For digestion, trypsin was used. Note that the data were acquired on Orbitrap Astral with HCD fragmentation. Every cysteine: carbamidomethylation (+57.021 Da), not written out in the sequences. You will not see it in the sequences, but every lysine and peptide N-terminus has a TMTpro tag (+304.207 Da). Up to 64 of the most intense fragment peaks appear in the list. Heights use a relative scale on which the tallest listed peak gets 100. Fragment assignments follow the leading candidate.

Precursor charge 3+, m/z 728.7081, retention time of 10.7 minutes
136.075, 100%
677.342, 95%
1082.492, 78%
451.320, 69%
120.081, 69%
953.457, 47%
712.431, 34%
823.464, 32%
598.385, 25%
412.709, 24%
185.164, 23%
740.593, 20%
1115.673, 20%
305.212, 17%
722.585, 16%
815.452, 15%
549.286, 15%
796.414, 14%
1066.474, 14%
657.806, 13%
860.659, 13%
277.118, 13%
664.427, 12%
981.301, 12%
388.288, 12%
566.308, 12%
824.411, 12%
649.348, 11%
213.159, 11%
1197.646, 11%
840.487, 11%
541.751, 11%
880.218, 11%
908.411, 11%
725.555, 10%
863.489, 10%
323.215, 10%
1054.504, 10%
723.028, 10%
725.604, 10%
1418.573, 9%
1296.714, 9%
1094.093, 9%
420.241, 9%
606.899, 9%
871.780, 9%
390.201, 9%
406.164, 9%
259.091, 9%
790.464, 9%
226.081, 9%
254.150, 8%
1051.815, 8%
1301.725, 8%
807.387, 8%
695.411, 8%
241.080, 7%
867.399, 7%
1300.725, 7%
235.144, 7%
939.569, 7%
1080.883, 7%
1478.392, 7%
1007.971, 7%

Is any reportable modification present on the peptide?
No modifications to list.

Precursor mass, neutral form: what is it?
2183.102 Da, where the mass equals 3 times (m/z − 1.00728).

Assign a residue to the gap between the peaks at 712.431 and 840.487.
Observed 128.056, residue mass 128.059, matched to glutamine (Q).

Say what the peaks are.
451.320 y1+; 598.385 y2+; 712.431 y3+; 840.487 y4+; 939.569 y5+; 420.241 b1+; 549.286 b2+; 677.342 b3+; 824.411 b4+; 953.457 b5+; 1082.492 b6+; 695.411 y3-NH3+; 823.464 y4-NH3+; 807.387 b4-NH3+; 649.348 a3+; 796.414 a4+; 1054.504 a6+; 723.028 precursor-NH3+++; 241.080 int. EE-H2O; 259.091 int. EE; 277.118 int. FE; 406.164 int. FEE; 120.081 immonium F; 136.075 immonium Y; 305.212 intact tag

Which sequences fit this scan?
  DEQFEEYVQNFK (confidence 99%)

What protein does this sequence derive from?
Amphiphysin (AMPH, P49418), residues 36 to 47.

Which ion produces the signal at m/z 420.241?
The peak at m/z 420.241 is the ion b1+, which here means the first residue (D), charge 1+.

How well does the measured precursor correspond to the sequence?
We calculate m/z 728.7083, so the error is -0.3 ppm.